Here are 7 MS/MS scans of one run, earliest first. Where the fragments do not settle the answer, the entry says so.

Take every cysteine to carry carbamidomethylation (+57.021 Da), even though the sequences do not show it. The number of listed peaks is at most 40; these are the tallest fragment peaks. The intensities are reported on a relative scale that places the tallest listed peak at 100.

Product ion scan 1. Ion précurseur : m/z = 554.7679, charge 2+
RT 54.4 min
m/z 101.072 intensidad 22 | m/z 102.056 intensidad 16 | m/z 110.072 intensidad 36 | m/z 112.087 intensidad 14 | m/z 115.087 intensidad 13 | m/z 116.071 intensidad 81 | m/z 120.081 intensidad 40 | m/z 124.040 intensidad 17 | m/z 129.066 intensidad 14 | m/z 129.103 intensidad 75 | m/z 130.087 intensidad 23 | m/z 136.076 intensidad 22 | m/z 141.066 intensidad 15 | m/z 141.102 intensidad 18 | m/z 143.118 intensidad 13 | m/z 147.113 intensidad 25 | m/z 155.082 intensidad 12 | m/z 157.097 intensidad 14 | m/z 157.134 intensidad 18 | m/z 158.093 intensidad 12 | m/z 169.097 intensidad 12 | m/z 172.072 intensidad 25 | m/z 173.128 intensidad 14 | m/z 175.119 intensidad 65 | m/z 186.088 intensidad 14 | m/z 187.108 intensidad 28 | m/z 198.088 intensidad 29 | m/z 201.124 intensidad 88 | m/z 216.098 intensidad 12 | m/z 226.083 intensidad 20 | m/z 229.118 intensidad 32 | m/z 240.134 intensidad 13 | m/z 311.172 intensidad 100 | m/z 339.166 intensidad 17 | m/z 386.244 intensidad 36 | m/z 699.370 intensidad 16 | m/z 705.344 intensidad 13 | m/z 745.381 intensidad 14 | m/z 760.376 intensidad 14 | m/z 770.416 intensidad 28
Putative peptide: DLAGAAGM[+15.9949]TSAK, 60% / something else, 40%
Fragment assignments:
m/z 147.113: y1
m/z 229.118: b2
m/z 129.103: y1-H2O
m/z 130.087: y1-NH3
m/z 745.381: y9-CH4SO
m/z 339.166: b4-H2O
m/z 201.124: a2

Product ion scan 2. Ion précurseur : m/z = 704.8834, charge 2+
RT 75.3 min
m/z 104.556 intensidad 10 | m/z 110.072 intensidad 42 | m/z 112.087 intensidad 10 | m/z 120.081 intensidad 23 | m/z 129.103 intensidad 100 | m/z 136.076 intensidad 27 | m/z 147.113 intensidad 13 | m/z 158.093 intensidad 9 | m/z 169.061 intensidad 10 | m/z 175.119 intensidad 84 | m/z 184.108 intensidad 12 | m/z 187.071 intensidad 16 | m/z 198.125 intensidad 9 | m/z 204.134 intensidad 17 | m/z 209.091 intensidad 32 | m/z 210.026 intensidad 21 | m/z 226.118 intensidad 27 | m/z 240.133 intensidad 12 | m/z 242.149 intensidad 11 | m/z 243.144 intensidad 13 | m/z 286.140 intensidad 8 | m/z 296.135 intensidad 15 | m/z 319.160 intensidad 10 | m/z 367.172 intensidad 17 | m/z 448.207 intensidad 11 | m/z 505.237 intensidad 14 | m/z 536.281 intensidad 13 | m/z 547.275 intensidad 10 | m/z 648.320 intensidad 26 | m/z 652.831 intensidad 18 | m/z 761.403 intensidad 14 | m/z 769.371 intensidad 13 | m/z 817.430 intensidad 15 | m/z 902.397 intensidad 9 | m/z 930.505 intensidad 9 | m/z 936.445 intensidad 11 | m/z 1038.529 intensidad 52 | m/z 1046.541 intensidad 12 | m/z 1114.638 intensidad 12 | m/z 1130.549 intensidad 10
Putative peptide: NKKPFFTIEER, 90%
Fragment assignments:
m/z 175.119: y1
m/z 1038.529: y8
m/z 243.144: b2
m/z 158.093: y1-NH3
m/z 226.118: b2-NH3
m/z 112.087: immonium R-NH3
m/z 120.081: immonium F

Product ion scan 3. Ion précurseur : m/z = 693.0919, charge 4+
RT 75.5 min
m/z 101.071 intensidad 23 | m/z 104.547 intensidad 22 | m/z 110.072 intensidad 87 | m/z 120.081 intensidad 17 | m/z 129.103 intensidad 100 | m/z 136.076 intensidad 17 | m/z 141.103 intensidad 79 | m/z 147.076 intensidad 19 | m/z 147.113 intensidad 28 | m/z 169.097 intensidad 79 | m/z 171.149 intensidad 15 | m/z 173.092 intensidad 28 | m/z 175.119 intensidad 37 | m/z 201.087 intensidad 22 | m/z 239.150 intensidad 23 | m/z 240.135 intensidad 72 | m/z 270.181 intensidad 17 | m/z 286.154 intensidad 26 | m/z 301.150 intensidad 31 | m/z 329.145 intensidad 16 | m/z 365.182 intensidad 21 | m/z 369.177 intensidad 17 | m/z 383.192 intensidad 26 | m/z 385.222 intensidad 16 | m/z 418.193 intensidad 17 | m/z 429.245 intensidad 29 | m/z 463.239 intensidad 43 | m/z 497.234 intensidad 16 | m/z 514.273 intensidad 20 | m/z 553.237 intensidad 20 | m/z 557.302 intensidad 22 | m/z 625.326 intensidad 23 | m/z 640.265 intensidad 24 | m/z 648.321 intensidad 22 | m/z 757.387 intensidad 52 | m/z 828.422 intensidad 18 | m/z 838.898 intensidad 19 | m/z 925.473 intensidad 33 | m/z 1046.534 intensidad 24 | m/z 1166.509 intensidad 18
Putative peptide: EASGAHSPADTAAKPPSTPAPAAEQKPGQ, 90%
Fragment assignments:
m/z 147.076: y1
m/z 301.150: y3
m/z 429.245: y4
m/z 557.302: y5
m/z 757.387: y7
m/z 828.422: y8
m/z 925.473: y9
m/z 463.239: y9^2
m/z 201.087: b2
m/z 553.237: b6
m/z 640.265: b7
m/z 1166.509: b13
m/z 838.898: b18^2
m/z 173.092: a2
m/z 240.135: internal APA
m/z 329.145: internal AEQ
m/z 369.177: internal PAAE
m/z 383.192: internal PPST
m/z 497.234: internal PAAEQ
m/z 625.326: internal PAAEQK
m/z 101.071: immonium Q
m/z 110.072: immonium H

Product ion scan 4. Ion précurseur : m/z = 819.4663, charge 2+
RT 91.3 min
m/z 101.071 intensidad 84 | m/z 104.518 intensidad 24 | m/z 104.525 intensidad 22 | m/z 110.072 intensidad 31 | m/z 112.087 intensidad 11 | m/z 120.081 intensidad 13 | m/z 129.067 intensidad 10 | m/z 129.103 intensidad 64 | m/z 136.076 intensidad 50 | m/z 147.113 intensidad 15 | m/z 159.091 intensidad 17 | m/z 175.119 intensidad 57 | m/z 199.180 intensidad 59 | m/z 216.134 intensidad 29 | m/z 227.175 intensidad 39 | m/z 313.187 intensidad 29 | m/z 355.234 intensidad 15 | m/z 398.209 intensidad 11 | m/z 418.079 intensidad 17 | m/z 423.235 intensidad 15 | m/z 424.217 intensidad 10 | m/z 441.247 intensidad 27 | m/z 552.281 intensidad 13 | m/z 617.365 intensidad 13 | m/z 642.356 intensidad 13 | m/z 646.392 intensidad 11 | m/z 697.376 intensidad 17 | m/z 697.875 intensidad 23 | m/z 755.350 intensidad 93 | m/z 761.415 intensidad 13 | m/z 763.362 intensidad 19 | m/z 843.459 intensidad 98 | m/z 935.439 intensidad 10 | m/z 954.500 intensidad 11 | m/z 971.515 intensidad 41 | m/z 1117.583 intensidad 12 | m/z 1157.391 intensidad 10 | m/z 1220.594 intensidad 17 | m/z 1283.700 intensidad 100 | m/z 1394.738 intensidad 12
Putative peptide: LIQPSKQPETEVIR, 90%
Fragment assignments:
m/z 175.119: y1
m/z 617.365: y5
m/z 843.459: y7
m/z 971.515: y8
m/z 1283.700: y11
m/z 642.356: y11^2
m/z 227.175: b2
m/z 355.234: b3
m/z 954.500: y8-NH3
m/z 1394.738: y12-NH3
m/z 697.376: y12-H2O^2
m/z 697.875: y12-NH3^2
m/z 199.180: a2
m/z 216.134: internal SK
m/z 313.187: internal PSK
m/z 441.247: internal QPSK
m/z 101.071: immonium Q
m/z 112.087: immonium R-NH3

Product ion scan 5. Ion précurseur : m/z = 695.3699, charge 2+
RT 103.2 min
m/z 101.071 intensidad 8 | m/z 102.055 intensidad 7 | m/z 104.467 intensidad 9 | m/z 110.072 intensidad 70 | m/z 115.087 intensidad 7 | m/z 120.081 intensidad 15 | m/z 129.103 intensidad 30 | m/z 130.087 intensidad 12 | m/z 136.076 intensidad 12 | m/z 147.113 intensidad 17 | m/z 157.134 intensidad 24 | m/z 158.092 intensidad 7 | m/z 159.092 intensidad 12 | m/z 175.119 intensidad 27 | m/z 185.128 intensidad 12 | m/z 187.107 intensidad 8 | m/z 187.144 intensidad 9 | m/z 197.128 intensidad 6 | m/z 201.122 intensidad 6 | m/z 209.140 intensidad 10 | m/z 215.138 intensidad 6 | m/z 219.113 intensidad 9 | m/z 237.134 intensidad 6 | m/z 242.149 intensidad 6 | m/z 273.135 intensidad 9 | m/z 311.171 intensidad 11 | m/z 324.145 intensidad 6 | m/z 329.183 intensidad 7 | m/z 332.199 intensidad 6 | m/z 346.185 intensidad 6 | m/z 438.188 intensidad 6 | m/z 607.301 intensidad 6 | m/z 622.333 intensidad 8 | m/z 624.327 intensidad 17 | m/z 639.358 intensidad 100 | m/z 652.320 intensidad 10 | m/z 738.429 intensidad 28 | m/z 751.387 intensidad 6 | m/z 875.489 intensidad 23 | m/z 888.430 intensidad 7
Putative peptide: ITNWHVPGGPGVR, 99%
Fragment assignments:
m/z 175.119: y1
m/z 639.358: y7
m/z 738.429: y8
m/z 875.489: y9
m/z 215.138: b2
m/z 329.183: b3
m/z 652.320: b5
m/z 751.387: b6
m/z 158.092: y1-NH3
m/z 622.333: y7-NH3
m/z 197.128: b2-H2O
m/z 311.171: b3-H2O
m/z 888.430: b8-NH3
m/z 187.144: a2
m/z 624.327: a5
m/z 209.140: internal HV-CO
m/z 237.134: internal HV
m/z 324.145: internal WH
m/z 438.188: internal NWH
m/z 110.072: immonium H
m/z 159.092: immonium W

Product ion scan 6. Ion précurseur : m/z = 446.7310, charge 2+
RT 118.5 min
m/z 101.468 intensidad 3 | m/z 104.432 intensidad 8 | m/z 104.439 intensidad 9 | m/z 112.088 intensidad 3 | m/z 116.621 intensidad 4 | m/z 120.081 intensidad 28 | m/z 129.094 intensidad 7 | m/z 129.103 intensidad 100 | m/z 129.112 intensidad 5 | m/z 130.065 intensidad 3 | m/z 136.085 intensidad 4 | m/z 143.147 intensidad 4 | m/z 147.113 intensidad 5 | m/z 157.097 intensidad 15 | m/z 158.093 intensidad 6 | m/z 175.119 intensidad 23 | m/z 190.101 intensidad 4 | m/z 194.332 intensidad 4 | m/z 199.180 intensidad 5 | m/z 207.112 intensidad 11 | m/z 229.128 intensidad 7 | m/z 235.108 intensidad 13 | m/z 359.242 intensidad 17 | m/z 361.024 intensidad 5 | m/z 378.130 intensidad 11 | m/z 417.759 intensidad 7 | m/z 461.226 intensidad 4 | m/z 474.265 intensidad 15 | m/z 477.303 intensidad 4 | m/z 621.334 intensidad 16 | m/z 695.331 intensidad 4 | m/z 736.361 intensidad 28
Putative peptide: GVDFDIAR, 99%
Fragment assignments:
m/z 175.119: y1
m/z 359.242: y3
m/z 474.265: y4
m/z 621.334: y5
m/z 736.361: y6
m/z 157.097: b2
m/z 158.093: y1-NH3
m/z 229.128: y2-NH3
m/z 129.103: a2
m/z 378.130: internal DFD
m/z 112.088: immonium R-NH3
m/z 120.081: immonium F
m/z 129.112: immonium R

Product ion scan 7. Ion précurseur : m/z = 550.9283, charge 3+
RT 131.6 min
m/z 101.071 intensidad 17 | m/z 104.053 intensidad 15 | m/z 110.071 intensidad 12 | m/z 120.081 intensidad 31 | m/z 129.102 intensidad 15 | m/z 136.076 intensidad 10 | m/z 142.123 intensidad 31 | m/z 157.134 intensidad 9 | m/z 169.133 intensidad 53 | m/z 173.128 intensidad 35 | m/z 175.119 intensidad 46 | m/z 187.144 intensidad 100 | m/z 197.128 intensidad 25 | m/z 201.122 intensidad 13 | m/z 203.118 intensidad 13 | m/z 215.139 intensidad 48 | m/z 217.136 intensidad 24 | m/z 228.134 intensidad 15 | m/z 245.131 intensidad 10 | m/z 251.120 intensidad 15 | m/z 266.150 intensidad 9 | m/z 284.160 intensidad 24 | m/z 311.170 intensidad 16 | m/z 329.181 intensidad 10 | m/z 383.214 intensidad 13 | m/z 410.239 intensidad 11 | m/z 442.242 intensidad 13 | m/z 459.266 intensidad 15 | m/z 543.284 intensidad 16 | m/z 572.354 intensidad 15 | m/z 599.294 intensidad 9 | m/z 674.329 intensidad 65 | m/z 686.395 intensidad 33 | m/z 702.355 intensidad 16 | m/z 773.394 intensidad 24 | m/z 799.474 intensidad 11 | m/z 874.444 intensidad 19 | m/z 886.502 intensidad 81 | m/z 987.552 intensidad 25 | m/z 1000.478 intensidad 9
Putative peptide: LMFMQSSGGLTDAHR, 90%
Fragment assignments:
m/z 175.119: y1
m/z 383.214: y3
m/z 599.294: y5
m/z 1000.478: y10
m/z 245.131: b2
m/z 217.136: a2
m/z 101.071: immonium Q
m/z 104.053: immonium M
m/z 110.071: immonium H
m/z 120.081: immonium F

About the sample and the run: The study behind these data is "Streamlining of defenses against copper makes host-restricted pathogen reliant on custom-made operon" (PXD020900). The analysed material came from Bordetella bronchiseptica. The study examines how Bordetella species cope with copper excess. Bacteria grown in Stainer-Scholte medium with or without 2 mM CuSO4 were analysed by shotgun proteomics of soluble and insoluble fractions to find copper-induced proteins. French press lysis; ultracentrifugation into soluble and insoluble fractions; short SDS-PAGE stacking, one gel slice per sample, in-gel trypsin digestion; nanoLC C18 500 mm, 170 min gradient; Q Exactive HCD top-15 DDA. Sample conditions: material: cells; medium: Stainer-Scholte medium. Digestion was done with trypsin. MS/MS acquired on Q Exactive.